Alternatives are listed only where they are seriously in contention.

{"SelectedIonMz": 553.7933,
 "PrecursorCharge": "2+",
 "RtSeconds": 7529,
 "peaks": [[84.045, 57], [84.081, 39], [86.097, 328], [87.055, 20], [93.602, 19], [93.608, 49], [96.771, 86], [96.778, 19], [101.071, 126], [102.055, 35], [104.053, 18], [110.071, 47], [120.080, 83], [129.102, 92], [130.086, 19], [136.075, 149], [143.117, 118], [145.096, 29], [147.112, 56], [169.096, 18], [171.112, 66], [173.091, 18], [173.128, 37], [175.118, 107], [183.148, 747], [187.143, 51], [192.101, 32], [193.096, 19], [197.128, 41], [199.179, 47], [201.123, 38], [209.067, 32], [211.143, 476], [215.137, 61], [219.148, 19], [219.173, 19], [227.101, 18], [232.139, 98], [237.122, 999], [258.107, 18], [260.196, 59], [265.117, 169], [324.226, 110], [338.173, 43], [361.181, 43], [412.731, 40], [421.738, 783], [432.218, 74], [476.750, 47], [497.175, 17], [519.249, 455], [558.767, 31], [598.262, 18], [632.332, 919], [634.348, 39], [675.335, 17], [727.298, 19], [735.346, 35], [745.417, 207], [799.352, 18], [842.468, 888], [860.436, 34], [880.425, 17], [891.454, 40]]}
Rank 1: TYPILSAEGR
Chance of being right: 99%
Elemental formula: C49H79N13O16; Error: -4.3 ppm; Intensity explained: 80%; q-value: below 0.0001; Precursor neutral mass: 1105.572 Da; Order not fixed by the main ion series: T1-Y2
Marked peaks:
  175.118 y1
  232.139 y2
  361.181 y3
  432.218 y4
  519.249 y5
  632.332 y6
  745.417 y7
  842.468 y8
  421.738 y8²⁺
  265.117 b2
  412.731 y8-H2O²⁺
  237.122 a2
  173.128 internal LS-CO
  183.148 internal PI-CO
  201.123 internal LS
  211.143 internal PI
  258.107 internal AEG
  324.226 internal PIL
  84.045 imm E-H2O
  86.097 imm L/I
  102.055 imm E
  136.075 imm Y

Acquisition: Sample conditions: organism: Synechococcus; treatment: cyanophage infection. The enzyme used for digestion was trypsin. Note that the data were acquired on Q Exactive with HCD fragmentation.